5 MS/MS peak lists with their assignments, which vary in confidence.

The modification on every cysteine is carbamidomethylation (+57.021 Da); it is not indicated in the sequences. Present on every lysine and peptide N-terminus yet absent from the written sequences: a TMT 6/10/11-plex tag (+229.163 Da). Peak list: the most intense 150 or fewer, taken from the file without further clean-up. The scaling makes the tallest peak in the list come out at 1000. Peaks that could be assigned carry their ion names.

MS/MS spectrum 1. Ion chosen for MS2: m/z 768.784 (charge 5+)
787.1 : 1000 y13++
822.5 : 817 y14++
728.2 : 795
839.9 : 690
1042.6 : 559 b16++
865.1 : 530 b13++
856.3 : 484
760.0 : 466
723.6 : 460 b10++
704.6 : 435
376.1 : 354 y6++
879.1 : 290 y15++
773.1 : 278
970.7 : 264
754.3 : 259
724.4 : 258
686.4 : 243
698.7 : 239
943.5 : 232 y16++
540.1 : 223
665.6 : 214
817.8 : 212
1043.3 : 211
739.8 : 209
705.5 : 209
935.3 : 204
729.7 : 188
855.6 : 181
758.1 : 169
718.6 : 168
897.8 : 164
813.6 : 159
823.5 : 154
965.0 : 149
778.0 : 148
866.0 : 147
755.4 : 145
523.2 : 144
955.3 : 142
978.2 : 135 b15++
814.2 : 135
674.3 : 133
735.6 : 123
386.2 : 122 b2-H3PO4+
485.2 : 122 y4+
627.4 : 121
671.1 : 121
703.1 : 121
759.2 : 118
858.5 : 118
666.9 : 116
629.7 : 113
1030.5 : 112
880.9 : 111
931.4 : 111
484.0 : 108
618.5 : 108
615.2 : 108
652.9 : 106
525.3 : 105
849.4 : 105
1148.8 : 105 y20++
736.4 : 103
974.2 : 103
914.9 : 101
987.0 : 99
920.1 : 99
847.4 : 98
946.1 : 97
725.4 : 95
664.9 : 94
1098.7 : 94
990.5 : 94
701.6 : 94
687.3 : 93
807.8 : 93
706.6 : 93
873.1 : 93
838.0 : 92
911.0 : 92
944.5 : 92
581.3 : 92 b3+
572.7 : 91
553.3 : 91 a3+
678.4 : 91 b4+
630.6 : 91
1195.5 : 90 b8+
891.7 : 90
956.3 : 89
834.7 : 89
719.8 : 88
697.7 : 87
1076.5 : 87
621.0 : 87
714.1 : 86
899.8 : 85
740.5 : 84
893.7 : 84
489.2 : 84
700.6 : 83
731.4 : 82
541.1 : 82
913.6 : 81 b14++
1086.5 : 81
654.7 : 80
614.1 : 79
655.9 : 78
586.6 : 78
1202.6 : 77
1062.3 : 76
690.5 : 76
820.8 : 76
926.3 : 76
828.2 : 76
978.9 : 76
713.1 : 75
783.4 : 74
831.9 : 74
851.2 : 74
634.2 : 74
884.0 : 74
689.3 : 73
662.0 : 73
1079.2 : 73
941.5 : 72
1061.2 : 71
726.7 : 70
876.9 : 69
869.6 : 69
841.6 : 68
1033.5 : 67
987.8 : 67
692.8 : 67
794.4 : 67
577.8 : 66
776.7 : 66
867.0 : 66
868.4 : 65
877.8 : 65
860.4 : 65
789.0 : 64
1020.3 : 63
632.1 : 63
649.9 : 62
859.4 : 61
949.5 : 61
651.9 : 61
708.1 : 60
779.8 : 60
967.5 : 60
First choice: SS[+79.9663]PPEQIFHLVPSPEELANSLQHLEHEPVNR
Posterior probability: 0.90
Runners-up: S[+79.9663]SPPEQIFHLVPSPEELANSLQHLEHEPVNR (prob. 0.05)
The peaks do not settle the modification site.
Cleavages seen: 13 of 30
Taxon: Homo sapiens

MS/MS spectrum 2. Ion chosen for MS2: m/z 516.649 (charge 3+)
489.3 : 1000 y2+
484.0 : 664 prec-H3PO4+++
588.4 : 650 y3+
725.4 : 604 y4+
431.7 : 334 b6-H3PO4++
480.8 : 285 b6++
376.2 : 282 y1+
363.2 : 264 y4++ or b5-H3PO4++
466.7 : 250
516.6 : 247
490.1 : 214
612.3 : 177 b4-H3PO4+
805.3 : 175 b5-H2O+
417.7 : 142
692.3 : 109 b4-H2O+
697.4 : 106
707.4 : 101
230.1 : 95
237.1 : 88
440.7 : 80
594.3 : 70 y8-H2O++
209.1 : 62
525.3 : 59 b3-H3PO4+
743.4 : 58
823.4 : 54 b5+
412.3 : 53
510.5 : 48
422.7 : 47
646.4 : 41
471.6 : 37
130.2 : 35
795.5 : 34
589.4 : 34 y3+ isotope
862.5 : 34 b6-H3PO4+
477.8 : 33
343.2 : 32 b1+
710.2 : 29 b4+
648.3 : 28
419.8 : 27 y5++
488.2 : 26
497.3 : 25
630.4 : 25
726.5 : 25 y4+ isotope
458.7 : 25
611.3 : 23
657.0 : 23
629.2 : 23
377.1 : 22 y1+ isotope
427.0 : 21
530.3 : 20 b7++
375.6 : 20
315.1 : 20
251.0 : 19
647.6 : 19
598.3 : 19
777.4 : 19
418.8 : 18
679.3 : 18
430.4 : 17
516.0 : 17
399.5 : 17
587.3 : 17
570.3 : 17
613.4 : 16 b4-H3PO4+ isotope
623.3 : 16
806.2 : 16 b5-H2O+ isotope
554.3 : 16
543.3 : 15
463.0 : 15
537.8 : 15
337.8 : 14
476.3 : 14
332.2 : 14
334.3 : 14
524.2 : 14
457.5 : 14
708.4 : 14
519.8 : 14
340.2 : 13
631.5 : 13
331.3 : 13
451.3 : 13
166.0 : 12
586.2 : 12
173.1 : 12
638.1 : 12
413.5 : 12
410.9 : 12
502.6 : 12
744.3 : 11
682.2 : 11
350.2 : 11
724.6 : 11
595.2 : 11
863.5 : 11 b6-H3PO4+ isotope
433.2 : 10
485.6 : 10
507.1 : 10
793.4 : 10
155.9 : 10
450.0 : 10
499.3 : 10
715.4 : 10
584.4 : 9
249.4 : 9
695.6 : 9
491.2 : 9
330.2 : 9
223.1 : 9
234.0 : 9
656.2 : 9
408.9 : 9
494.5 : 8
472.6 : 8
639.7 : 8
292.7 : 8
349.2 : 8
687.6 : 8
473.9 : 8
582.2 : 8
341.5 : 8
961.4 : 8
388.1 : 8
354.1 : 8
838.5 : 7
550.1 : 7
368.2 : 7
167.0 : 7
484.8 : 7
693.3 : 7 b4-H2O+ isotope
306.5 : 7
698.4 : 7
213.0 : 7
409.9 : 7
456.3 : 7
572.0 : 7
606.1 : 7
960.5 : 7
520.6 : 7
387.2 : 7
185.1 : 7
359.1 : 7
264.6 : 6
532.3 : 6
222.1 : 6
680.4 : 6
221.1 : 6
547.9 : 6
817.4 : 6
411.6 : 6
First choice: IS[+79.9663]LSLHVLK
Posterior probability: 0.98
Runners-up: none found
Cleavages seen: 6 of 8
Taxon: Homo sapiens

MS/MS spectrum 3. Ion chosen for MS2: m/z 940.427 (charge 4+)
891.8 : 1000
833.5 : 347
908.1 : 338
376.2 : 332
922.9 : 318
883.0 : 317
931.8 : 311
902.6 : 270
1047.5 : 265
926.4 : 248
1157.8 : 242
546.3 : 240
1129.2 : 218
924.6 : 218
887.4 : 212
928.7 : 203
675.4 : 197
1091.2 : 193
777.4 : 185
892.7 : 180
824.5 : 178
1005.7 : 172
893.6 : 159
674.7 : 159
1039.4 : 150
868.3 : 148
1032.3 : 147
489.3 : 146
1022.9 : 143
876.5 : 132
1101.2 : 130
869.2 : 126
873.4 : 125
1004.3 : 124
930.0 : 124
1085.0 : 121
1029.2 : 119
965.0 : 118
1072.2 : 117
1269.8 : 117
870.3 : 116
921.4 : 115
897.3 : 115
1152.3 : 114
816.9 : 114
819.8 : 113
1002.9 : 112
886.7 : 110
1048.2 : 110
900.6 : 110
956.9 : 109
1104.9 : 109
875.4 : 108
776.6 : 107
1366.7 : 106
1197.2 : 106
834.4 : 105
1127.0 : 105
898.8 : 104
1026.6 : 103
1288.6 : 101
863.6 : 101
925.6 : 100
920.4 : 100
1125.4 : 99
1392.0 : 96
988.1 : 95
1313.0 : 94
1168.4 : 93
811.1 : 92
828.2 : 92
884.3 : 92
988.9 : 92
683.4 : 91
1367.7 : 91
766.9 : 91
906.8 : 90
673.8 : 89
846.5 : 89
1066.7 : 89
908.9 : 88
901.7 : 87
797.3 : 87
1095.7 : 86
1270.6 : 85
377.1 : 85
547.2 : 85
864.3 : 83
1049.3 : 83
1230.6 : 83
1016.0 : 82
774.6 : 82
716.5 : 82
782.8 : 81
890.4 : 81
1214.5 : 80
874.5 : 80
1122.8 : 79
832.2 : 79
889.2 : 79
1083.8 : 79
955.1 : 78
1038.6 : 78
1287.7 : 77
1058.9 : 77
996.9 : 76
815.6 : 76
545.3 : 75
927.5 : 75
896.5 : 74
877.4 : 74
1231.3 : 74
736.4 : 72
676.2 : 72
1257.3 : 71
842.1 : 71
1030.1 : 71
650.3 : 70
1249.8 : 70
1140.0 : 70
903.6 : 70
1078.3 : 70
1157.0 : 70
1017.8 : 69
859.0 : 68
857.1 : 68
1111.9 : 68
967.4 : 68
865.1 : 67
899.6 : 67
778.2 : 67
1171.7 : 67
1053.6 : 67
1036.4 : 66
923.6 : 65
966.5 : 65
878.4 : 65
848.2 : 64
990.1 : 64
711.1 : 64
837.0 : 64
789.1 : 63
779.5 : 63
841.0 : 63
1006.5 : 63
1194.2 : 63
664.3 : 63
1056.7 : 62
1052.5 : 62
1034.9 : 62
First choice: none found

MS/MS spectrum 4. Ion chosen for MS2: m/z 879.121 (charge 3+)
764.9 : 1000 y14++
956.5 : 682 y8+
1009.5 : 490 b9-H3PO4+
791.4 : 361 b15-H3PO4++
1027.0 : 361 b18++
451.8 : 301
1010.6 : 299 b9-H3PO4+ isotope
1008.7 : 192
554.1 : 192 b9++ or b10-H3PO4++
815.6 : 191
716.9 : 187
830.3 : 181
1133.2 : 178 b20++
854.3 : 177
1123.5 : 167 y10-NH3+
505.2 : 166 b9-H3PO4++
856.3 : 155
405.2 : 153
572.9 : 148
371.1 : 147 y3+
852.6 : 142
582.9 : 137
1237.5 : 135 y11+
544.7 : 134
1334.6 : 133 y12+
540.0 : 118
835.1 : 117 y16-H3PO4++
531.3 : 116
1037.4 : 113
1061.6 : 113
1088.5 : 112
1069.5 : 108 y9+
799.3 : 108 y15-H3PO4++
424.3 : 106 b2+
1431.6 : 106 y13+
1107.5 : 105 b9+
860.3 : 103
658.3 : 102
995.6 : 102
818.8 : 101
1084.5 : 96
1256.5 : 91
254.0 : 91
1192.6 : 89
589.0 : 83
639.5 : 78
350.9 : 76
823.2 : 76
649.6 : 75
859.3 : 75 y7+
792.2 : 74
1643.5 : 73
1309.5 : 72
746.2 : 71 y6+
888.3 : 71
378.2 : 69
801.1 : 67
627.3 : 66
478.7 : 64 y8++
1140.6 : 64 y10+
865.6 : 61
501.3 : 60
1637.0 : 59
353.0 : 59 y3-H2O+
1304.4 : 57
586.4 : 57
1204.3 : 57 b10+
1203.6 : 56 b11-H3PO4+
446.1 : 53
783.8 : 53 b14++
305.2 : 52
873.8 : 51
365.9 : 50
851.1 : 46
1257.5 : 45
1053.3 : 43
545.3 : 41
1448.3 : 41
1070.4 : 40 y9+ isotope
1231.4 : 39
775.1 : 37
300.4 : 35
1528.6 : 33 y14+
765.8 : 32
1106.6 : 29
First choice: HGLTSGSAS[+79.9663]PPPPALPLYPDPVR
Posterior probability: 0.75
Runners-up: HGLTSGS[+79.9663]ASPPPPALPLYPDPVR (prob. 0.10); HGLTS[+79.9663]GSASPPPPALPLYPDPVR (prob. 0.10)
The peaks do not settle the modification site.
Taxon: Homo sapiens

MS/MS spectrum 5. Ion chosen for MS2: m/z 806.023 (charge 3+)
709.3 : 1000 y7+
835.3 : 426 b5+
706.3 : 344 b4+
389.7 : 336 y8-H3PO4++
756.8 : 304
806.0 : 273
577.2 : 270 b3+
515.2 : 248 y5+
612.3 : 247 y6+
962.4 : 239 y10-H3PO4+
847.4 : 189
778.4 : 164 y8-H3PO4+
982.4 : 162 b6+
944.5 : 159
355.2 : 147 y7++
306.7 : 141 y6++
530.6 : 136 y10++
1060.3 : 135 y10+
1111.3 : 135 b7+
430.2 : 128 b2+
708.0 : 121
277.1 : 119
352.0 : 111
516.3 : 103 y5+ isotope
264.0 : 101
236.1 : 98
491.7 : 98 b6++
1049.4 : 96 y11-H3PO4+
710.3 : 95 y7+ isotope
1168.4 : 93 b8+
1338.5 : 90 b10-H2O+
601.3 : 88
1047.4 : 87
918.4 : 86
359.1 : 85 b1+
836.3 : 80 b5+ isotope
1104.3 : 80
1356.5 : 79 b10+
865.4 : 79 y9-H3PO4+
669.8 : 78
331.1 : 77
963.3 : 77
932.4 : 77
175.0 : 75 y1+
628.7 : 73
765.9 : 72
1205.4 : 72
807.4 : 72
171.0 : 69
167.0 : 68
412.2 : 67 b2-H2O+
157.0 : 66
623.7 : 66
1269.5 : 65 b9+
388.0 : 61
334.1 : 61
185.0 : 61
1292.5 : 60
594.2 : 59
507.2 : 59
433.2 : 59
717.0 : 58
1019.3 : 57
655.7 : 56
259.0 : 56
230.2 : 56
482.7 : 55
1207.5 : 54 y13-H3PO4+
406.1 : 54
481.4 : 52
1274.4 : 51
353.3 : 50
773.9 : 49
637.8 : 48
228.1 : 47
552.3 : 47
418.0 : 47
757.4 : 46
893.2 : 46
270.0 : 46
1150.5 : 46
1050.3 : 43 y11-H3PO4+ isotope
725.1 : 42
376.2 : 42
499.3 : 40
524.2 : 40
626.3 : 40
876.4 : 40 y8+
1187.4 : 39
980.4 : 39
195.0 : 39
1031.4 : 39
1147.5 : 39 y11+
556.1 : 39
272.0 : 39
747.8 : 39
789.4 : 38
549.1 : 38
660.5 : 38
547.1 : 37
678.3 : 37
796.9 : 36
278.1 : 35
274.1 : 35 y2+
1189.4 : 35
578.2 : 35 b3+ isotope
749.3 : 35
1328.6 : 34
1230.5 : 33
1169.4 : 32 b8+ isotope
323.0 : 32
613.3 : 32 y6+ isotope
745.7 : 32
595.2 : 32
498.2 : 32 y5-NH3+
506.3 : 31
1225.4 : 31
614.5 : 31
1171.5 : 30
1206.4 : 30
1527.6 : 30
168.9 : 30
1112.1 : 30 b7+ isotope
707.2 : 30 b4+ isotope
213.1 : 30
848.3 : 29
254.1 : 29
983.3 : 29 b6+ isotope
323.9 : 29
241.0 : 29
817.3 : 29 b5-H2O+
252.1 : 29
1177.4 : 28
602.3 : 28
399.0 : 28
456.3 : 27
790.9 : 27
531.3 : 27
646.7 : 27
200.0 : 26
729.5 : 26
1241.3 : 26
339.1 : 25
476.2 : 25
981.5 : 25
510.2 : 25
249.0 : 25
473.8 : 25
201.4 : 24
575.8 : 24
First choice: EAFEEM[+15.9949]EGTSPSS[+79.9663]PPPSGVR
Posterior probability: 0.98
Runners-up: none found
Cleavages seen: 16 of 19
Taxon: Homo sapiens

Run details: The analysed material came from Homo sapiens. The peptides were measured on Orbitrap Fusion. The fragment scans are low resolution (about ±0.5 m/z).